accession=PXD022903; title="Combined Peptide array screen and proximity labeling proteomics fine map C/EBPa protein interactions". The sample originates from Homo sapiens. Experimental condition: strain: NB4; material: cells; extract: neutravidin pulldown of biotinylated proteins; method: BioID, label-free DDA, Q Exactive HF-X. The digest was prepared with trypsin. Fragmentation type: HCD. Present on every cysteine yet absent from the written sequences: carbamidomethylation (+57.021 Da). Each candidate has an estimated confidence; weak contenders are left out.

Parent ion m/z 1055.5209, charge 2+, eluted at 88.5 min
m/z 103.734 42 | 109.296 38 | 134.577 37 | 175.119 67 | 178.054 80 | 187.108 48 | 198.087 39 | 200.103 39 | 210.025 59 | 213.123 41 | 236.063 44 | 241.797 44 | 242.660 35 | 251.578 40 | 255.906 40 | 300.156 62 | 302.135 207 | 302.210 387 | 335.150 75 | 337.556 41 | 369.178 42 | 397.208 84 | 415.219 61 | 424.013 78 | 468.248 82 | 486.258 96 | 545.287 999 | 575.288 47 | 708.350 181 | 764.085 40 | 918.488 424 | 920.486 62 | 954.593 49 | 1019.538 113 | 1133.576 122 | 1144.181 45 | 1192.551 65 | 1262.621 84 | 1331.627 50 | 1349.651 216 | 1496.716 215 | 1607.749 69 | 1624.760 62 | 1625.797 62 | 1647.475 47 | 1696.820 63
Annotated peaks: 175.119: y1+, 335.150: y2+, 545.287: y4+, 708.350: y5+, 918.488: y7+, 1019.538: y8+, 1133.576: y9+, 1262.621: y10+, 1349.651: y11+, 1496.716: y12+, 187.108: b2+, 302.135: b3+, 415.219: b4+, 486.258: b5+, 1192.551: b11+, 1607.749: y13-NH3+, 397.208: b4-H2O+, 468.248: b5-H2O+, 200.103: int. AQ, 300.156: int. DLA
Potential peptides:
1. SVDLAQFSENTPLYPICR: 99%
Calculated mass: 2109.0201 Da | Share of listed intensity explained: 67% | Bonds covered: 14 of 17 | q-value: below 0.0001 | Protein: Protein lin-37 homolog (LIN37, Q96GY3) | Protein positions: 103-120 | Order not fixed by the main ion series: S1-V2, P12-L13, P15-I16